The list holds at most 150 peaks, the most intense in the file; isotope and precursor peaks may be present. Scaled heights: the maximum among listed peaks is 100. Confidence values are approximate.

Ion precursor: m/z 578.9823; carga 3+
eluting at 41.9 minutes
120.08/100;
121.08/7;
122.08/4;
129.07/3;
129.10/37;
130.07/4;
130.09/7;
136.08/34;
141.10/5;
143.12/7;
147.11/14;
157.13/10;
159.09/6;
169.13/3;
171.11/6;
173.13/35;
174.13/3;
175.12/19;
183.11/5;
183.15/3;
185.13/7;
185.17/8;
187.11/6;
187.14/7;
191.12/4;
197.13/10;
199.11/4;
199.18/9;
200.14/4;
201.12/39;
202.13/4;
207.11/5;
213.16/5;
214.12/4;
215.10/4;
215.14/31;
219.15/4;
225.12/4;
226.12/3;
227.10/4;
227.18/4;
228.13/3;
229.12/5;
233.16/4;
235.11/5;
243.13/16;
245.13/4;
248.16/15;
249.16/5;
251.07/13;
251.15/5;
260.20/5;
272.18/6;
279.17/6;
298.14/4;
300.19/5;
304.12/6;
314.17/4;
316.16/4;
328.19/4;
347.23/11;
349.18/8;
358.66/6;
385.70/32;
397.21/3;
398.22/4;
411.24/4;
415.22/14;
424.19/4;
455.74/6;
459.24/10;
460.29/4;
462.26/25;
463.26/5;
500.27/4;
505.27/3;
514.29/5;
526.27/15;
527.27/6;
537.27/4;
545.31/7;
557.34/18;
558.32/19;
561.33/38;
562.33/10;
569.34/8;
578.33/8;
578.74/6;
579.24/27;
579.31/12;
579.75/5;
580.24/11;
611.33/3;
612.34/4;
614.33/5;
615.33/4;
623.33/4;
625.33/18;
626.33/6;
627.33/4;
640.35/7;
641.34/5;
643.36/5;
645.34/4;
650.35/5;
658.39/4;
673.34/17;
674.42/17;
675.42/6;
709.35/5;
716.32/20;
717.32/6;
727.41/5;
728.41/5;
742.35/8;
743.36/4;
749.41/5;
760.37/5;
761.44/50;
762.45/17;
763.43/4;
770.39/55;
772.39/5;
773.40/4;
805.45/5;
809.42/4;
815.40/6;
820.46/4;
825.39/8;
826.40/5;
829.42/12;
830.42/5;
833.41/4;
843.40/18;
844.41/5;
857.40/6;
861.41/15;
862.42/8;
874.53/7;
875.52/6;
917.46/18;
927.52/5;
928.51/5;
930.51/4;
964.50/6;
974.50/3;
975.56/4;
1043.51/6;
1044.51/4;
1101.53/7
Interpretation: KYSFFSTLSIVDVTK (confident)
Precursor error: +0.6 ppm
Explained intensity: 35%
Cleavages seen: 10 of 14
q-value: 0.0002
Residues whose order the peaks leave open: K1-F4, S9-I10
Fragment ions: 120.08 = imm F, 121.08 = imm F iso1, 129.10 = y1-H2O, 130.09 = y1-NH3, 136.08 = imm Y, 147.11 = y1, 248.16 = y2, 314.17 = VDV internal, 328.19 = IVD internal, 347.23 = y3, 415.22 = SIVD internal, 462.26 = y4, 526.27 = b4, 527.27 = b4 iso1, 561.33 = y5, 562.33 = y5 iso1, 645.34 = a5, 673.34 = b5, 742.35 = b6-H2O, 743.36 = b6-H2O iso1, 760.37 = b6, 761.44 = y7, 762.45 = y7 iso1, 843.40 = b7-H2O, 844.41 = b7-H2O iso1, 861.41 = b7, 862.42 = b7 iso1, 874.53 = y8, 875.52 = y8 iso1, 974.50 = b8
Likely co-fragmented peptide: SLVFSVSGQGFYLSSR (3+, m/z 578.63): 175.12 = y1, 201.12 = b2, 300.19 = b3, 349.18 = y3, 625.33 = y5, 829.42 = y7, 1101.53 = y10

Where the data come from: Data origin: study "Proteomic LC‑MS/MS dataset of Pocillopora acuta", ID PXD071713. The sample is from Pocillopora acuta. Sample conditions: material: whole larvae (pool of 10); time: stage 4 settler. The protease here was trypsin. Spectra were acquired by HCD fragmentation; the instrument was Q Exactive HF.